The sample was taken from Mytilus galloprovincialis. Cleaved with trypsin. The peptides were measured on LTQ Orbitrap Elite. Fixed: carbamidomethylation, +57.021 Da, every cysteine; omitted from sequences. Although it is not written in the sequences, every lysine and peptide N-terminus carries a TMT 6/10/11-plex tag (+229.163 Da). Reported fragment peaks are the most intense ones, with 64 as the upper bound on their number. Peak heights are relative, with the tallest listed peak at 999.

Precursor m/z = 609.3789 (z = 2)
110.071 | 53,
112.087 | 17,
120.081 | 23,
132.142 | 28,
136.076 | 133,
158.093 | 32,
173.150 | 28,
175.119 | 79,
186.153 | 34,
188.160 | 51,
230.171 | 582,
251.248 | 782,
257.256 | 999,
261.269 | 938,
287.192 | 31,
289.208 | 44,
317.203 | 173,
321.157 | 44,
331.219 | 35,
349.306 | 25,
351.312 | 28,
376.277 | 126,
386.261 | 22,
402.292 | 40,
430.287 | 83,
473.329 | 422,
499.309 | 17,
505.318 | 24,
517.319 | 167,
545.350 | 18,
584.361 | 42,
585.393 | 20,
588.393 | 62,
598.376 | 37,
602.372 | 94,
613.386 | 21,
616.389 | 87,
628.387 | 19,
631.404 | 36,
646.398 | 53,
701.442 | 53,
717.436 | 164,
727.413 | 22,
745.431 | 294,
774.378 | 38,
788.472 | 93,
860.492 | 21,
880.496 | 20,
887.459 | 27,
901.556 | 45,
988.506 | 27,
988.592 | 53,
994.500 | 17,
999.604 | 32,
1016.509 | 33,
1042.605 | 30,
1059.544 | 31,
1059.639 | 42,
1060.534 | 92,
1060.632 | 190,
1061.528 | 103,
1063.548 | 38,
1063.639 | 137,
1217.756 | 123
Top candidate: SISVEPK
Confidence in the match: near certain, 99%
Molecular formula: C49[13C]8H98N10[15N]2O16
Calculated monoisotopic mass: 1216.7433 Da
Mass error: -0.0 ppm
Matched intensity: 38%
Bond coverage: 6 of 6
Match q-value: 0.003
Measured neutral mass: 1216.743 Da
Annotation: 230.171 (cleaved tag) | 289.208 (a(1)) | 317.203 (b(1)) | 376.277 (y(1)) | 402.292 (a(2)) | 430.287 (b(2)) | 473.329 (y(2)) | 499.309 (b(3)-H2O) | 517.319 (b(3)) | 584.361 (y(3)-H2O) | 588.393 (a(4)) | 598.376 (b(4)-H2O) | 602.372 (y(3)) | 616.389 (b(4)) | 701.442 (y(4)) | 717.436 (a(5)) | 727.413 (b(5)-H2O) | 745.431 (b(5)) | 788.472 (y(5)) | 901.556 (y(6)) | 1217.756 (prec)